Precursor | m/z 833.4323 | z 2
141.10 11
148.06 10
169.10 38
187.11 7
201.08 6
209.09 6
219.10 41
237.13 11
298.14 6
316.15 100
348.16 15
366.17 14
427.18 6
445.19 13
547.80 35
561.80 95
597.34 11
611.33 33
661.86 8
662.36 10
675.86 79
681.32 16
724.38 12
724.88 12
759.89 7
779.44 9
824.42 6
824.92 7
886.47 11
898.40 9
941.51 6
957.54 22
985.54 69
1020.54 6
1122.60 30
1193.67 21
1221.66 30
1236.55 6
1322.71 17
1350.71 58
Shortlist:
1) VSVGGRTQTVHVEPAE (very high)
Monoisotopic mass: 1664.8482 Da
Backbone bonds with an ion: 8 of 15
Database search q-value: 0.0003
Residues whose order the peaks leave open: V1-S2, V3-T9
Fragment ions: {"y1": 148.06, "y2": 219.10, "y3": 316.15, "y4": 445.19, "y6": 681.32, "b2": 187.11, "b9": 886.47, "b10": 985.54, "b11": 1122.60, "b11++": 561.80, "b12": 1221.66, "b12++": 611.33, "b13": 1350.71, "b13++": 675.86, "b14++": 724.38, "b15++": 759.89, "y2-H2O": 201.08, "y3-H2O": 298.14, "y4-H2O": 427.18, "b2-H2O": 169.10, "a10": 957.54, "a12": 1193.67, "a13": 1322.71, "prec-H2O++": 824.42, "int. VH": 237.13, "int. HVE-H2O": 348.16, "int. HVE": 366.17, "b14++ M+1": 724.88, "prec-H2O++ M+1": 824.92}

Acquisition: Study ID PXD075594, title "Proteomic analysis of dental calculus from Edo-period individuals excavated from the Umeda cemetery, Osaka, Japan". Recorded for this sample: organism: Homo sapiens; material: dental calculus (archaeological). The enzyme used for digestion was trypsin. Recorded with HCD fragmentation (instrument: Q Exactive Plus).